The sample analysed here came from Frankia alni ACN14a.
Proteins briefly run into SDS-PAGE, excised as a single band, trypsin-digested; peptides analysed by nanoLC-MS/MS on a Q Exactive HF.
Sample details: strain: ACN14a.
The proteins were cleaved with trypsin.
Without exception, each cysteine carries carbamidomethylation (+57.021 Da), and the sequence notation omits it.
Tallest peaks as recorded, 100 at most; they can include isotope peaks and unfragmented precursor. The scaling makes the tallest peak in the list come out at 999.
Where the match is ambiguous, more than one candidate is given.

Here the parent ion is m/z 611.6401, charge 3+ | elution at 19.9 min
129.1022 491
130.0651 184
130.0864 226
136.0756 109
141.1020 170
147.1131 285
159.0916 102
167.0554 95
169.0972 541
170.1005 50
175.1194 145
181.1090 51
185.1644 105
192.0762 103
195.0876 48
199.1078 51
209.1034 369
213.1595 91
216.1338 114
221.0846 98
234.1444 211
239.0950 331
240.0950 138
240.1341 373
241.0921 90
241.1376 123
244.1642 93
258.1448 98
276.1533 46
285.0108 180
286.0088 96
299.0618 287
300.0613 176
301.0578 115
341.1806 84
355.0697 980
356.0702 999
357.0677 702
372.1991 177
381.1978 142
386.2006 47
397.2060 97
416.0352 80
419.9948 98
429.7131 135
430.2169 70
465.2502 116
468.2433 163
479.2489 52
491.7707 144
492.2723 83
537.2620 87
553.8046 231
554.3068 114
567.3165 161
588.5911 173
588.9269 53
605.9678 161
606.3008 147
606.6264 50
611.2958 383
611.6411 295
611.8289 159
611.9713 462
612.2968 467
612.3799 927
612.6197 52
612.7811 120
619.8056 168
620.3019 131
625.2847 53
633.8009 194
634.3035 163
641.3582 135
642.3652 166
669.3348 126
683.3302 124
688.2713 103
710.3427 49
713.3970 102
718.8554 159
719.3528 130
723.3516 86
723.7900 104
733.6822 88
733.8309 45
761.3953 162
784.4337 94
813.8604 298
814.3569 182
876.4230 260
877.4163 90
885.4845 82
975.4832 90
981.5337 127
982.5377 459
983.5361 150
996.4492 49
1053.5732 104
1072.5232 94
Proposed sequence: KGRENWSVDGHVAYSK
Chance of being right: 0.99
Theoretical neutral mass: 1831.8965 Da
Error: +1.0 ppm
Bonds covered: 9 of 15
Measured neutral mass: 1831.898 Da
Residues whose order the peaks leave open: K1-W6, G10-H11
Fragment assignments:
- 169.0972: b2-NH3
- 129.1022: y1-H2O
- 611.9713: parent+++ iso1
- 611.6411: parent+++
- 147.1131: y1
- 876.4230: y8
- 130.0864: y1-NH3
- 234.1444: y2
- 633.8009: b11++
- 372.1991: y7-H2O++
- 468.2433: y4
- 634.3035: b11++ iso1
- 761.3953: y7
- 567.3165: y5
- 605.9678: parent-NH3+++
- 718.8554: b13++
- 606.3008: parent-NH3+++ iso1
- 381.1978: y7++
- 429.7131: b7++
- 719.3528: b13++ iso1
- 683.3302: b12++
- 216.1338: y2-H2O
- 136.0756: imm(Y)
- 159.0916: imm(W)
- 397.2060: y3
- 1072.5232: b9
- 975.4832: y9
- 430.2169: b7++ iso1
- 625.2847: b11-NH3++
- 479.2489: b8++
- 199.1078: y3++
- 170.1005: b2-NH3 iso1
- 710.3427: b13-NH3++
- 386.2006: b6++